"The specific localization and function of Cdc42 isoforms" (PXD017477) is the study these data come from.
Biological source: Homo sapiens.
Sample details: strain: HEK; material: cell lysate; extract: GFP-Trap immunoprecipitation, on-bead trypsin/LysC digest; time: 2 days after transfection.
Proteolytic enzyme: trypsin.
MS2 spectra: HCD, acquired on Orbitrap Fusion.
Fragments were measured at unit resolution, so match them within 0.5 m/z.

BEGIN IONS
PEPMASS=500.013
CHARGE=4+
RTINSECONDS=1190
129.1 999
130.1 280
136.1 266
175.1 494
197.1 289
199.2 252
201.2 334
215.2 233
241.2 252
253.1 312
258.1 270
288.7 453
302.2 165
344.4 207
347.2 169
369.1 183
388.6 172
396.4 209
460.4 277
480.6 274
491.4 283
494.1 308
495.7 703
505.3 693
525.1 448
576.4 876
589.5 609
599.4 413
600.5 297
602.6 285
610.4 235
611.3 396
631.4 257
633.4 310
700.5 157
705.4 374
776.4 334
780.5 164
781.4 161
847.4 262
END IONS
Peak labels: 175.1 [y1], 505.3 [y4], 253.1 [y4(2+)], 576.4 [y5], 288.7 [y5(2+)], 705.4 [y6], 776.4 [y7], 388.6 [y7(2+)], 847.4 [y8], 480.6 [y9(2+)], 631.4 [y12(2+)], 258.1 [b2], 599.4 [b5], 611.3 [b11(2+)], 241.2 [b2-17], 495.7 [precursor-18(4+)]
Likeliest peptide: KELEVHTEALAAEASKDR
Certainty: 99%
Could also be: n/a
Modifications: none; Share of listed intensity explained: 48%; Cleavages seen: 10 of 17; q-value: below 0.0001; From protein: Serine/threonine-protein kinase MRCK alpha (CDC42BPA, Q5VT25); Stretches of unproven order: K1-E2, L3-V5, T7-A9, S15-D17